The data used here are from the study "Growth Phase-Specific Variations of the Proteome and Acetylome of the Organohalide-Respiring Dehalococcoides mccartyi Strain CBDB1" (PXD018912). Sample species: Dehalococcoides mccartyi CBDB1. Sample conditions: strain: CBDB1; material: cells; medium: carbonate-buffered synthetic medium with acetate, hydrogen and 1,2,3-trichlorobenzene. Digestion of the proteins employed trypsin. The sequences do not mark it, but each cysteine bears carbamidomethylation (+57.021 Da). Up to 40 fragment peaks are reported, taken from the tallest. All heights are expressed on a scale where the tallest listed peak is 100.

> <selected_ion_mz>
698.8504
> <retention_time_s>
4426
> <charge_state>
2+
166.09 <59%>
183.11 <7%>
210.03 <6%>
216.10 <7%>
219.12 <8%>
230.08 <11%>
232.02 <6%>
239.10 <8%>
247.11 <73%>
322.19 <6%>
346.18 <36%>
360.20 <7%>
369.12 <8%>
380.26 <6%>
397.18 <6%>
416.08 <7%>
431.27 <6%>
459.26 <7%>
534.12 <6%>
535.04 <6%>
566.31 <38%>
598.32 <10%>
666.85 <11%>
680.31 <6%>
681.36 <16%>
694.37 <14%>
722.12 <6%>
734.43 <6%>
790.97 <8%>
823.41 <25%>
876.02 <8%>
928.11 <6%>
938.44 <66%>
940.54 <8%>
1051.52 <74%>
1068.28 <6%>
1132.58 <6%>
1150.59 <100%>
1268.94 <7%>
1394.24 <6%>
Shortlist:
* VM(ox)VIDEQPFFR: 99%
PTMs: oxidation on M2; Calculated monoisotopic mass: 1395.6857 Da; Intensity explained: 68%; Protein match: DNA-binding response regulator, LuxR family (cbdbA1301, A0A916KMZ4); Measured neutral mass: 1395.686 Da
What each peak is: b(2)-CH4SO at 183.11 | a(2) at 219.12 | b(2) at 247.11 | y(2) at 322.19 | b(3) at 346.18 | internal M(ox)VI at 360.20 | a(4) at 431.27 | b(4) at 459.26 | y(4) at 566.31 | precursor-CH4SO^2+ at 666.85 | y(5) at 694.37 | y(6) at 823.41 | y(7) at 938.44 | y(8) at 1051.52 | y(9)-H2O at 1132.58 | y(9) at 1150.59